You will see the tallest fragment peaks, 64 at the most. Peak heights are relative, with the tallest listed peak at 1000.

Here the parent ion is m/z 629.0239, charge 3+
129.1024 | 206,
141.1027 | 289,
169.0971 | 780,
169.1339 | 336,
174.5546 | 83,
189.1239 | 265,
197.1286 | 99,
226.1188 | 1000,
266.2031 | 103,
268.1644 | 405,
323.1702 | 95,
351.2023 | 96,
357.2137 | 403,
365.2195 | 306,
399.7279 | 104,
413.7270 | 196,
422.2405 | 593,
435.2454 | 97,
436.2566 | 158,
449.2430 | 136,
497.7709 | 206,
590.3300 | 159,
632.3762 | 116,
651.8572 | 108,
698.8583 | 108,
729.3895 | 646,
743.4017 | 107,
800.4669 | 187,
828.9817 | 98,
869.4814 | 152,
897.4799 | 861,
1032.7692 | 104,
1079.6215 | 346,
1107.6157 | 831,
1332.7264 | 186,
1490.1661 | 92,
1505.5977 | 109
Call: SDVRSLAPAPLPQPVPAVA
Confidence: 90%
Other candidates: n/a
Theoretical neutral mass: 1884.0469 Da | Error: +1.6 ppm | Backbone bonds with an ion: 8 of 18 | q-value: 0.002 | Order not fixed by the main ion series: S1-A7, P12-Q13, P14-V15, P16-A17, V18-A19
Identified fragments: 189.1239 [y2], 268.1644 [internal-VPA], 323.1702 [internal-PQP], 357.2137 [y4], 365.2195 [internal-PVPA], 413.7270 [b8^2], 422.2405 [internal-PQPV], 436.2566 [internal-PLPQ], 449.2430 [b9^2], 497.7709 [b10^2], 590.3300 [internal-PQPVPA], 632.3762 [internal-PLPQPV], 729.3895 [b7], 869.4814 [a9], 897.4799 [b9], 1079.6215 [a11], 1107.6157 [b11], 1332.7264 [b13]

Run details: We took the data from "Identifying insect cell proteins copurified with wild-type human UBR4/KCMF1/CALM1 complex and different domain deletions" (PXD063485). The specimen is from Trichoplusia ni. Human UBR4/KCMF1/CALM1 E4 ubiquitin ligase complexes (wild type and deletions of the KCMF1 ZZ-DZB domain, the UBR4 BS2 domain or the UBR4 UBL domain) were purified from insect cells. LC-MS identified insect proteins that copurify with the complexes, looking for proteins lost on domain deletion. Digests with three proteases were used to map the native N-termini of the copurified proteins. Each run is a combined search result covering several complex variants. Sample conditions: strain: High Five cells; material: purified recombinant human UBR4/KCMF1/CALM1 complex with copurified insect proteins; extract: HisTrap affinity and size-exclusion purification. The protease here was Asp-N. The instrument was Orbitrap Exploris 480, and the fragmentation method was HCD.